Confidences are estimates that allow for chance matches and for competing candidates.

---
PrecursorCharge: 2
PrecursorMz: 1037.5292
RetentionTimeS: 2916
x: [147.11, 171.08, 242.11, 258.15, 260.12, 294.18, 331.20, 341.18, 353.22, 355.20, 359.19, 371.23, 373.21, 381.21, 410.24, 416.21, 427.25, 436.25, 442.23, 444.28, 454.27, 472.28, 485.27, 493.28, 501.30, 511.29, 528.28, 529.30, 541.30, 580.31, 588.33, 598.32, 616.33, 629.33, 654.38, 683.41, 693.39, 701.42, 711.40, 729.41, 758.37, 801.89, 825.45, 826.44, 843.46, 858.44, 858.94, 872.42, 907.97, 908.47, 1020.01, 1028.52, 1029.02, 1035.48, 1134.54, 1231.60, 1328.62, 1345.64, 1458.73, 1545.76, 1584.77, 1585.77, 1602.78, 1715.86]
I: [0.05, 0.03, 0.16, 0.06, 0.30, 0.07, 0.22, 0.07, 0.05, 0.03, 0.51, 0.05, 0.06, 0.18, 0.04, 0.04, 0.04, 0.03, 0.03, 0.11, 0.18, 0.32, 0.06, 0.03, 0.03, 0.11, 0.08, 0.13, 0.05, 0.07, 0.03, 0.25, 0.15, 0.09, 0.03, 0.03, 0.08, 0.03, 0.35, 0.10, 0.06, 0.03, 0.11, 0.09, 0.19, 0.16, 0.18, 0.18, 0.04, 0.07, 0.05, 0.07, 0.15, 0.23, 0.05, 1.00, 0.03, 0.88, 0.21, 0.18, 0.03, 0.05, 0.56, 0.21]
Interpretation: TSAVLGSINPVYNETFSFK
Confidence: 0.99
Chemical formula: C95H144N22O30; Error: +1.0 ppm; Intensity explained: 92%; Order not fixed by the main ion series: T1-A3
Fragment assignments:
1231.60,y10
1345.64,y11
1602.78,y14
359.19,b4
711.40,b8-H2O
472.28,b5
260.12,b3
598.32,b7-H2O
1035.48,y8
331.20,a4
1458.73,y12
1715.86,y15
843.46,b9
454.27,b5-H2O
858.94,y15++ iso1
872.42,y7
1545.76,y13
381.21,y3
242.11,b3-H2O
858.44,y15++
616.33,b7
1029.02,precursor-NH3++
529.30,b6
444.28,a5
511.29,b6-H2O
825.45,b9-H2O
729.41,b8
629.33,y5
826.44,b9-NH3
528.28,y4
908.47,y16++ iso1
1028.52,precursor-H2O++
341.18,b4-H2O
294.18,y2
758.37,y6
258.15,internal SAV
147.11,y1
371.23,internal SAVL
1134.54,y9
1585.77,y14-H2O iso1
907.97,y16++
501.30,a6
701.42,a8
801.89,y14++
588.33,a7
1584.77,y14-H2O
1328.62,y11-NH3
171.08,b2-H2O

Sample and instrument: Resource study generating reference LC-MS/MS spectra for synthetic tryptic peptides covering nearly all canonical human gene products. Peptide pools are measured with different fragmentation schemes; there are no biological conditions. Experimental condition: run type: standard. Note that fragmentation was by HCD. These are synthetic peptides, not a digest.